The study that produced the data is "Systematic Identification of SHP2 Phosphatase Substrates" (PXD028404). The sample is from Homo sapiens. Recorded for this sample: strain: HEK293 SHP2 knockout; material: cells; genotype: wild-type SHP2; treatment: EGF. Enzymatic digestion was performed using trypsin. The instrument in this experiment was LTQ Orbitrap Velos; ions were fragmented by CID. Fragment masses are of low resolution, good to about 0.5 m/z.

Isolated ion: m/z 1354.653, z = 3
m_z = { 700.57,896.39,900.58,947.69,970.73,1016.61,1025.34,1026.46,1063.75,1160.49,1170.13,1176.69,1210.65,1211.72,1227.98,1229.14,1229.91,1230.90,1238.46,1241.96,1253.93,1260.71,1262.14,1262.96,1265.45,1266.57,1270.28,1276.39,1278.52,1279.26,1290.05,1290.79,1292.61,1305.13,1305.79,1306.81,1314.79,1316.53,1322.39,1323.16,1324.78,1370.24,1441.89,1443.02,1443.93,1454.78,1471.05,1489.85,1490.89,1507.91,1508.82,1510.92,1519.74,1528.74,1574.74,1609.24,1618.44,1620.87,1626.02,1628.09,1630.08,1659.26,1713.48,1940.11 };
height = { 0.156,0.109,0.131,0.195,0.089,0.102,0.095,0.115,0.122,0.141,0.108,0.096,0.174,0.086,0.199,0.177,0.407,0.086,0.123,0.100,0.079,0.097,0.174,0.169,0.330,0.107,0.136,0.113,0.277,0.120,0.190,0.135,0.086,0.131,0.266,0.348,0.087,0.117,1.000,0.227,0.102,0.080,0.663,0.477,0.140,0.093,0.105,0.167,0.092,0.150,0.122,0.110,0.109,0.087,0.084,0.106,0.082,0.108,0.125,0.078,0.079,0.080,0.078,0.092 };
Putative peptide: ADSHEGEVAEGKLPSPPGPQELLDS(+79.97)PPALYAEPLDSLR
Match probability: 0.85
Other candidates: nothing close
PTMs: phosphorylation on S25
Theoretical neutral mass: 4060.9307 Da
Explained intensity: 50%
Organism: Homo sapiens
Neutral mass: 4060.937 Da
Matched peaks: 700.57 [y6], 896.39 [b9], 900.58 [y8], 1063.75 [y9], 1170.13 [b23++], 1176.69 [y10], 1210.65 [b12], 1211.72 [b12 13C], 1227.98 [b24++], 1229.91 [y22++], 1262.14 [b25-H3PO4++], 1278.52 [y23++], 1305.79 [b13-H2O], 1322.39 [precursor-H3PO4+++], 1370.24 [y25++], 1441.89 [y13], 1443.02 [y13 13C], 1489.85 [b15-H2O], 1507.91 [b15], 1508.82 [b15 13C], 1510.92 [y14-H3PO4], 1519.74 [y28++]